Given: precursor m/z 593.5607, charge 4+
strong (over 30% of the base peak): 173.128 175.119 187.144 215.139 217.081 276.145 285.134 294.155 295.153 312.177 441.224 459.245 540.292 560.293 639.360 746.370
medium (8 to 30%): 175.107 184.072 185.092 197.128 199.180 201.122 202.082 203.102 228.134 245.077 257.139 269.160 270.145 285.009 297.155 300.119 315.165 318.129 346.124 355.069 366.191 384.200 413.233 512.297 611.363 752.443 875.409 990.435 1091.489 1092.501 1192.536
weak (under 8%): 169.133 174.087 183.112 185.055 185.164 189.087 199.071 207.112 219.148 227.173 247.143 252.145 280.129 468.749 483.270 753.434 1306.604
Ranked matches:
  GVHFVVLNSILTTDEWTFHR | secure, 99%
Modified residues: none | Chemical formula: C110H163N29O30 | Calculated mass: 2370.2121 Da | Precursor mass error: +0.7 ppm | Explained intensity: 89% | Backbone bonds with an ion: 14 of 19 | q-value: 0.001 | Residues the ladder does not order: G1-H3, N8-L11
Ions assigned:
y1	175.119
b3	294.155
y4	560.293
b5	540.292
b4	441.224
b6	639.360
y2	312.177
int SI-CO	173.128
y5	746.370
y3	459.245
int LT-CO	187.144
int HF	285.134
b3-H2O	276.145
y2-NH3	295.153
int LT	215.139
int TD	217.081
int TT-H2O	185.092
y7	990.435
int NS	202.082
int LT-H2O	197.128
y6	875.409
int SI	201.122
b7	752.443
int LNS-H2O	297.155
int LNS	315.165
int HF-CO	257.139
int NS-H2O	184.072
int IL-CO	199.180
a5	512.297
y9	1192.536
int TT	203.102
a6	611.363
y8	1091.489
int LN	228.134
int DE	245.077
int TTD	318.129
int TDE	346.124
int TT-CO	175.107
int TTD-H2O	300.119
int VHF	384.200
int FV	247.143
int TD-CO	189.087
int NS-CO	174.087
int VHFV	483.270
int IL	227.173
int SI-H2O	183.112
int TD-H2O	199.071
int FV-CO	219.148
b9-NH3(2+)	468.749

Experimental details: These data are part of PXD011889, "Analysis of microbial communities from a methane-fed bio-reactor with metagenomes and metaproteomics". The sample: organism: bioreactor microbial community (Methylocystis, Pseudoxanthomonas, Meiothermus); treatment: methane with selenate as electron acceptor. Proteins were cut into peptides with trypsin. Instrument and fragmentation method: Q Exactive Plus, HCD.